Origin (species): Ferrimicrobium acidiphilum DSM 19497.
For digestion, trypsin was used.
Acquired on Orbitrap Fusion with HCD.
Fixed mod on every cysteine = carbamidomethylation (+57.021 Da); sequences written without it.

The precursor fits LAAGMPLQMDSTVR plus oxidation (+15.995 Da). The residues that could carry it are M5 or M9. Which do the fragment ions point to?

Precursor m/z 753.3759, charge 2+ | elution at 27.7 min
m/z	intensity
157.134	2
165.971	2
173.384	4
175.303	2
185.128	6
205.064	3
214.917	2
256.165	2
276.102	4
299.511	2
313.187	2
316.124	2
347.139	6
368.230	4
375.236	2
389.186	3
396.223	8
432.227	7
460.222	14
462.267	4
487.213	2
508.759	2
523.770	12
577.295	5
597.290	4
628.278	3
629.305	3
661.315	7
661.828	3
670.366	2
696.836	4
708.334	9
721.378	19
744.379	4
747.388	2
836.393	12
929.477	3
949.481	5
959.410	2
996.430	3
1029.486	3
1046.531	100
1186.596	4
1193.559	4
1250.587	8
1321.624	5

M5, not M9, is consistent with b5 at 460.222, y7 at 836.393 and y9 at 1046.531. The modified residue is M5: LAAGM(ox)PLQMDSTVR.

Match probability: 99%
What each peak is: a2 157.134, b2 185.128, int. GM(ox) 205.064, b3 256.165, int. AGM(ox) 276.102, b4 313.187, int. AAGM(ox) 347.139, y3 375.236, b5-CH4SO 396.223, a5 432.227, b5 460.222, y4 462.267, y9^2 523.770, y5 577.295, y10^2 597.290, y12^2 661.315, b7 670.366, y13^2 696.836, y6 708.334, precursor-CH4SO^2 721.378, precursor-H2O^2 744.379, y7 836.393, y8 949.481, y9 1046.531, y11-CH4SO 1186.596, y10 1193.559, y11 1250.587, y12 1321.624